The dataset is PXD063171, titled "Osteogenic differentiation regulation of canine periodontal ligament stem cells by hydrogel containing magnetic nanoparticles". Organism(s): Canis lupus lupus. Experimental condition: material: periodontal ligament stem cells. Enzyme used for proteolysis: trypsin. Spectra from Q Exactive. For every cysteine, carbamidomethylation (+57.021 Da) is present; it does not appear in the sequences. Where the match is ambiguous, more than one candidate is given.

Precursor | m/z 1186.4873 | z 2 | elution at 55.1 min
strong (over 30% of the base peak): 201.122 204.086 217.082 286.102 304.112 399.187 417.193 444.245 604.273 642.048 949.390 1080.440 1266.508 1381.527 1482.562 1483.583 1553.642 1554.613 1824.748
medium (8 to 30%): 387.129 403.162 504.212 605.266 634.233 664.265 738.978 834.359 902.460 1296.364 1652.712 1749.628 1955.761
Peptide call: SESLMGDVATDWMDTECPEAK (confident)
Precursor mass error: -2.3 ppm
Bond coverage: 15 of 20
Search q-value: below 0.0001
Source protein: Neurogenic locus notch homolog protein 3 (NOTCH3, A0A8I3P150)
Residues: 1854-1874
Neutral mass: 2370.960 Da
Stretches of unproven order: S1-E2, T15-E16, P18-K21
Labelled peaks: 1824.748 = y16; 1553.642 = y13; 444.245 = y4; 286.102 = b3-H2O; 1266.508 = y10; 1381.527 = y11; 604.273 = y5; 1080.440 = y9; 304.112 = b3; 1482.562 = y12; 399.187 = b4-H2O; 417.193 = b4; 217.082 = b2; 949.390 = y8; 201.122 = y2-NH3; 1955.761 = y17; 403.162 = internal TDW; 1652.712 = y14; 834.359 = y7; 387.129 = internal ECP; 605.266 = b6